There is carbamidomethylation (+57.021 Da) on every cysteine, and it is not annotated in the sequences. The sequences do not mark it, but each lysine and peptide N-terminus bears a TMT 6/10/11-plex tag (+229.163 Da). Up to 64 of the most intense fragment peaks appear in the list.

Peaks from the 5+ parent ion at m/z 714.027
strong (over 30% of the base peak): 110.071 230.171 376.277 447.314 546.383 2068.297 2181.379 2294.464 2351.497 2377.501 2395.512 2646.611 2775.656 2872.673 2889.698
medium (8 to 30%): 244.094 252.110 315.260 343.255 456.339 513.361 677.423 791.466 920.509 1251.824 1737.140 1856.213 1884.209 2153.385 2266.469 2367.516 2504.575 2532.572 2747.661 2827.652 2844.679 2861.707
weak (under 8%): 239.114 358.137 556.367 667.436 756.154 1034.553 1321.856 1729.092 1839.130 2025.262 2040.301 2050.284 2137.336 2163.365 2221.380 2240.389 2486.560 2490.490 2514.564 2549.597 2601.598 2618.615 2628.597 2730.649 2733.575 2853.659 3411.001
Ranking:
  ILGPGLNKAGKFPSLLTHNENMVAK (99%)
Theoretical neutral mass: 3565.0990 Da; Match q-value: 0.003; Source protein: Large ribosomal subunit protein uL1 (RPL10A, P62906); Precursor neutral mass: 3565.099 Da; Order not fixed by the main ion series: P4-G5, L6-K8, A9-K11, P13-S14
Peak identities: immonium H = 110.071 | tag ion = 230.171 | internal TH = 239.114 | internal NE = 244.094 | internal HN = 252.110 | a1 = 315.260 | b1 = 343.255 | internal NEN = 358.137 | y1 = 376.277 | y2 = 447.314 | b2 = 456.339 | b3 = 513.361 | y3 = 546.383 | b5 = 667.436 | y4 = 677.423 | y5 = 791.466 | y6 = 920.509 | y7 = 1034.553 | b8 = 1251.824 | b11 = 1737.140 | a12 = 1856.213 | b12 = 1884.209 | a14 = 2040.301 | b14-H2O = 2050.284 | b14 = 2068.297 | a15 = 2153.385 | b15-H2O = 2163.365 | b15 = 2181.379 | a16 = 2266.469 | b16 = 2294.464 | a17 = 2367.516 | b17-H2O = 2377.501 | b17 = 2395.512 | a18 = 2504.575 | b18-H2O = 2514.564 | b18 = 2532.572 | a19 = 2618.615 | b19-H2O = 2628.597 | b19 = 2646.611 | a20 = 2747.661 | b20 = 2775.656 | a21 = 2861.707 | b21-NH3 = 2872.673 | b21 = 2889.698

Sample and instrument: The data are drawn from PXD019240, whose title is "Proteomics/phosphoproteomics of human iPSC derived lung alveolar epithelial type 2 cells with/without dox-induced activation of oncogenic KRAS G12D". The origin of the sample is Homo sapiens. The sample: strain: iPSC line with NKX2-1 GFP and SFTPC tdTomato reporters; material: iPSC-derived alveolar epithelial type 2 cells; genotype: doxycycline-inducible KRAS G12D in AAVS1; extract: whole proteome; tmt mix: doxycycline vs vehicle. Protease used: trypsin. Acquired on Q Exactive HF-X. Where isotope peaks gave a fragment's charge, it was converted to its singly charged m/z.